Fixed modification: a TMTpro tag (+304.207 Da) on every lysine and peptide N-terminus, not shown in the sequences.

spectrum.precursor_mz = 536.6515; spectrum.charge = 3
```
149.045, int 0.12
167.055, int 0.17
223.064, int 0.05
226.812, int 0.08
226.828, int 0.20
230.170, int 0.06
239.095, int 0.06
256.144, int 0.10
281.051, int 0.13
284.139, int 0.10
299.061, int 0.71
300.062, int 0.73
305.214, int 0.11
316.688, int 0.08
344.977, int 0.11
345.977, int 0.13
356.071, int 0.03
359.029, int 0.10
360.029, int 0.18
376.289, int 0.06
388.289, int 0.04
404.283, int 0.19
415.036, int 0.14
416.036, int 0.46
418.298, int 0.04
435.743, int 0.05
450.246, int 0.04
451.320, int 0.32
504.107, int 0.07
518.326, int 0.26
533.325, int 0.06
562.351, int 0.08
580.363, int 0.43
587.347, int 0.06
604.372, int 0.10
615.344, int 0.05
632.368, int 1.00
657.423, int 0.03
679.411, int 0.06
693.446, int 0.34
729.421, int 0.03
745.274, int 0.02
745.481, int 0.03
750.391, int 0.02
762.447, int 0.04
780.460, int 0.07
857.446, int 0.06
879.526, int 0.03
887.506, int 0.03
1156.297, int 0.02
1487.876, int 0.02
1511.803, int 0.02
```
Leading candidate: VNNPWLEK - confident, 99%
Calculated monoisotopic mass: 1606.9328 Da | Mass error: -0.1 ppm | Intensity explained: 40% | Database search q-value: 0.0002 | Protein match: Flagellar hook-associated protein 1 (flgK, Q6MQD3) | Protein positions: 69-76
Peak annotations: 451.320 = y1+, 580.363 = y2+, 693.446 = y3+, 879.526 = y4+, 404.283 = b1+, 518.326 = b2+, 632.368 = b3+, 729.421 = b4+, 562.351 = y2-H2O+, 615.344 = b3-NH3+, 376.289 = a1+, 604.372 = a3+, 305.214 = cleaved tag

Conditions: The sample derives from Bdellovibrio bacteriovorus HD100. Recorded for this sample: strain: HD100 and K-12 MG1655; material: cell pellet; genotype: wild type; medium: Ca/HEPES buffer. The proteins were cleaved with trypsin. Data acquired on Orbitrap Fusion Lumos.